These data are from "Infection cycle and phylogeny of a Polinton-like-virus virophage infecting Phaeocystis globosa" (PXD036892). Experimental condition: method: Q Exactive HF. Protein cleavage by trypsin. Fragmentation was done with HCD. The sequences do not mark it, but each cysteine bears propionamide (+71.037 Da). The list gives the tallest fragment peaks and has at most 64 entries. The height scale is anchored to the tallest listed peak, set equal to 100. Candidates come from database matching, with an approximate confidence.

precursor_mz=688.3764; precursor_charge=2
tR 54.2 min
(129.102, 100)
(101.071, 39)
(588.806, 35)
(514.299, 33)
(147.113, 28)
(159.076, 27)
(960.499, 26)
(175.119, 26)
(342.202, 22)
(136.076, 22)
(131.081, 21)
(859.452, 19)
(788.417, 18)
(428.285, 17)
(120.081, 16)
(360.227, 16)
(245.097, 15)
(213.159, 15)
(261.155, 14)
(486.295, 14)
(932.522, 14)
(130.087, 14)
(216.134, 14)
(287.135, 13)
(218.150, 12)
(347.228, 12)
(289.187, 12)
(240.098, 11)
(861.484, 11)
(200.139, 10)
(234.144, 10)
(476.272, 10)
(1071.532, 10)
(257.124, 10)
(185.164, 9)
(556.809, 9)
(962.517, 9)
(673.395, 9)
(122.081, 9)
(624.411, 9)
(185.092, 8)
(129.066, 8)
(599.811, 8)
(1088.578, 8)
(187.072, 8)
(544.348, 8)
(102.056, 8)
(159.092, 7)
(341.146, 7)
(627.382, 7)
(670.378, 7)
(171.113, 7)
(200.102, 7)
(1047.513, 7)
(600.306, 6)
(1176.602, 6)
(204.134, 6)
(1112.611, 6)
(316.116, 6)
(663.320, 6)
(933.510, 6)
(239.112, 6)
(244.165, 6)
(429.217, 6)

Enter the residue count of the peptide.
The peptide is 14 residues long.

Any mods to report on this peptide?
Yes. Modification entry: oxidation on M4.

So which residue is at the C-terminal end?
Lysine, K.

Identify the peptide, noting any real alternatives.
1. AKPM[Oxidation]ASFLPGVGGK (very high, 99%)

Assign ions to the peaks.
147.113: y1
204.134: y2
261.155: y3
360.227: y4
514.299: y6
627.382: y7
861.484: y9
932.522: y10
1176.602: y12
588.806: y12(2+)
200.139: b2
129.102: y1-H2O
130.087: y1-NH3
1112.611: y12-CH4SO
556.809: y12-CH4SO(2+)
663.320: internal PM[Oxidation]ASFL
120.081: Imm-F